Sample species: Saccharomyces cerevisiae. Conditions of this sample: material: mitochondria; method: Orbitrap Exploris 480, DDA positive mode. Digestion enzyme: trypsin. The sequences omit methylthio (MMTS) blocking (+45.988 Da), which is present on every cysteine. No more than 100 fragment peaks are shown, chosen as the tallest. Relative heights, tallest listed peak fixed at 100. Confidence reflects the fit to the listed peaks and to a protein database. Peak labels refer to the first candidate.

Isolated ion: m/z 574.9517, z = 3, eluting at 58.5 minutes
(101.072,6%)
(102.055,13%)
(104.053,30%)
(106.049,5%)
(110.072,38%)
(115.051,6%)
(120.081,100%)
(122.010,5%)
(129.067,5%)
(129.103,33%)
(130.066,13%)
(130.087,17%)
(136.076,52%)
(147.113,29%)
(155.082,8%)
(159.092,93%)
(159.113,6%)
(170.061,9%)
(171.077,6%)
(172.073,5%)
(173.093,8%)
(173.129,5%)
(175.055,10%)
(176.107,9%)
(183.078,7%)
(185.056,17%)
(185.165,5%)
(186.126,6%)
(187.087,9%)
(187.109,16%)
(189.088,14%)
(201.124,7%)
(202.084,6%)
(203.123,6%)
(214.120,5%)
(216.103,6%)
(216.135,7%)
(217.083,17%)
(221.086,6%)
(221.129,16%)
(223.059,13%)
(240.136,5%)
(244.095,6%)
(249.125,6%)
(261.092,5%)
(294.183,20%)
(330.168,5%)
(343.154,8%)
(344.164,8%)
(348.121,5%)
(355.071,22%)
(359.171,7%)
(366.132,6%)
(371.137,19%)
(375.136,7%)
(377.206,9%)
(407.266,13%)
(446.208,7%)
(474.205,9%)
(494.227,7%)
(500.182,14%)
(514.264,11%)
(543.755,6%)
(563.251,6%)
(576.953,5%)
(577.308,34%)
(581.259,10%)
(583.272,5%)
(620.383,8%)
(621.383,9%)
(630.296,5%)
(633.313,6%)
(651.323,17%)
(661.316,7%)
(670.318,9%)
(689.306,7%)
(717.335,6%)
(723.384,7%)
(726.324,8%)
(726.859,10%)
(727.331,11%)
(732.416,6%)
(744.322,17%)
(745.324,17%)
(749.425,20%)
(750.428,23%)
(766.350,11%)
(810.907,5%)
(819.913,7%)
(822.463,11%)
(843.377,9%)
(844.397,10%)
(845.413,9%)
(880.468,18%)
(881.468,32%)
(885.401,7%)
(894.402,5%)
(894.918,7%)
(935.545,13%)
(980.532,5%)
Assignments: 147.11 y(1), 294.18 y(2), 407.27 y(3), 620.38 y(5), 749.43 y(6), 880.47 y(7), 216.14 b(2), 494.23 b(4), 581.26 b(5), 744.32 b(6), 129.10 y(1)-H2O, 130.09 y(1)-NH3, 563.25 b(5)-H2O, 348.12 internal YDS-H2O, 366.13 internal YDS, 375.14 internal MEN, 474.21 internal VMEN, 102.06 immonium E, 104.05 immonium M, 120.08 immonium F, 136.08 immonium Y
What it could be:
  SKYDSYVMENVLFK (firm)
PTMs: none; Calculated monoisotopic mass: 1721.8335 Da; Precursor mass error: -0.1 ppm; Intensity explained: 33%; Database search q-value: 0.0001; Source protein: Probable 2-methylcitrate dehydratase (PDH1, Q12428); Neutral mass: 1721.833 Da; Stretches of unproven order: S1-K2, Y3-D4, N10-V11